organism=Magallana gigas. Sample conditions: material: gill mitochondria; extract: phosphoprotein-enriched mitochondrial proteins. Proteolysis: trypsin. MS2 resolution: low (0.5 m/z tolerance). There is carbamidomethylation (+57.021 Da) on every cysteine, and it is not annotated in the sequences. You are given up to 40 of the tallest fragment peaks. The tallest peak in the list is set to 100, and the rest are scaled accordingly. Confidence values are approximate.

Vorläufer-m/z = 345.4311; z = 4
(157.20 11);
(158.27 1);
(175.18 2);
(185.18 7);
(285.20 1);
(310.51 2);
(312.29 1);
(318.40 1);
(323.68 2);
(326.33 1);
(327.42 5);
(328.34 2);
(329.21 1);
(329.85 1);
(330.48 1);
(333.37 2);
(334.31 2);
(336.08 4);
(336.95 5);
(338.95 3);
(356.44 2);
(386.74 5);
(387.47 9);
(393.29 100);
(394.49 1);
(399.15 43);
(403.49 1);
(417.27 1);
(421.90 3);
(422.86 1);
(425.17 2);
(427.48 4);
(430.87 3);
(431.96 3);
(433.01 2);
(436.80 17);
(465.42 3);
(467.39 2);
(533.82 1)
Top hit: ALQHSALCVSHR
Chance of being right: 0.99
Alternative assignments: none found
Mods: only the fixed ones | Elemental formula: C57H95N21O17S | Precursor mass error: +1.3 ppm | Cleavages seen: 5 of 11 | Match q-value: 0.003
Peak annotations: 399.15: y3, 421.90: y7++, 465.42: y8++, 436.80: y11+++, 185.18: b2